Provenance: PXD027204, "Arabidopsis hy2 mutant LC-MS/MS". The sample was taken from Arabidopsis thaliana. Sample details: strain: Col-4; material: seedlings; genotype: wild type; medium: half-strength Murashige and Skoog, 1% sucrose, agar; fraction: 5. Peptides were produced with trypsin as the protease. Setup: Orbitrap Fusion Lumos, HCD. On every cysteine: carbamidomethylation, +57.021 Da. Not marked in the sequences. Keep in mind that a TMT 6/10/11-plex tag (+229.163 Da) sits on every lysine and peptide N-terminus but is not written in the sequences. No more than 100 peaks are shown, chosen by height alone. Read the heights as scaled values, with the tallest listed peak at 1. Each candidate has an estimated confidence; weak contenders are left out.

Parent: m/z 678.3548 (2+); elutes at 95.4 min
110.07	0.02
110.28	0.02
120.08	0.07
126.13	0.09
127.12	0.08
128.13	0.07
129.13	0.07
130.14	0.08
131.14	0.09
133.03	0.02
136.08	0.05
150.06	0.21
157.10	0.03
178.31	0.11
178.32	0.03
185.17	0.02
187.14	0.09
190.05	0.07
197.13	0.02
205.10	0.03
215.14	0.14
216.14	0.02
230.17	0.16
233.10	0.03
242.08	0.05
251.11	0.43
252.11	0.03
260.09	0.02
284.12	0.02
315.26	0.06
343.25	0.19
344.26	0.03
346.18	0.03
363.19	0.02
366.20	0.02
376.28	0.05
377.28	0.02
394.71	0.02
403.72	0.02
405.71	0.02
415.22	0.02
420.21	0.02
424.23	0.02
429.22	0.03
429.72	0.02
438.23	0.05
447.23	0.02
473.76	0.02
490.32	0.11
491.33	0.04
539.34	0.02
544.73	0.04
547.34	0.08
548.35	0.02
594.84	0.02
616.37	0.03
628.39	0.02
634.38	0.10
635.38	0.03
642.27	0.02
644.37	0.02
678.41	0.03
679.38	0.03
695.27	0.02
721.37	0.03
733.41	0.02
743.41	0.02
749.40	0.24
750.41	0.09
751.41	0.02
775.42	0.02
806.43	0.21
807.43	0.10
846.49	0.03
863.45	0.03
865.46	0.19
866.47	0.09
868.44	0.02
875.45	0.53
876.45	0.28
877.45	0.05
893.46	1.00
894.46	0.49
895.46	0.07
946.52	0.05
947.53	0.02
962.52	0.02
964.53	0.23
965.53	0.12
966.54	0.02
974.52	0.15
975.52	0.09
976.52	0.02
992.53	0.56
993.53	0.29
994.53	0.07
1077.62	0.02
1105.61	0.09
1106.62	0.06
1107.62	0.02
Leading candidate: IFGSDGSVITM 90%
Modified residues: only the fixed ones | Molecular formula: C57[13C]4H99N12[15N]O19S | Monoisotopic mass: 1354.7005 Da | Precursor error: -4.1 ppm | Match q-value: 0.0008 | Peptide ends: one end was not made by the enzyme | Order not fixed by the main ion series: none
Peak identities: imm. F (120.08), tag reporter (126.13), tag reporter (127.12), tag reporter (128.13), tag reporter (129.13), tag reporter (130.14), tag reporter (131.14), y1 (150.06), int(IT-CO) (187.14), int(IT-H2O) (197.13), int(IT) (215.14), int(IT) isotope (216.14), intact tag (230.17), y2-H2O (233.10), int(GSD-H2O) (242.08), y2 (251.11), y2 isotope (252.11), int(GSD) (260.09), a1 (315.26), b1 (343.25), b1 isotope (344.26), y3-H2O (346.18), b2 (490.32), b2 isotope (491.33), b3 (547.34), b3 isotope (548.35), b4-H2O (616.37), b4 (634.38), b4 isotope (635.38), b5 (749.40), b5 isotope (750.41), b5 2nd isotope (751.41), b6 (806.43), b6 isotope (807.43), a7 (865.46), a7 isotope (866.47), b7-H2O (875.45), b7-H2O isotope (876.45), b7-H2O 2nd isotope (877.45), b7 (893.46), b7 isotope (894.46), b7 2nd isotope (895.46), a8 (964.53), a8 isotope (965.53), a8 2nd isotope (966.54), b8-H2O (974.52), b8-H2O isotope (975.52), b8-H2O 2nd isotope (976.52), b8 (992.53), b8 isotope (993.53), b8 2nd isotope (994.53), a9 (1077.62), b9 (1105.61), b9 isotope (1106.62), b9 2nd isotope (1107.62)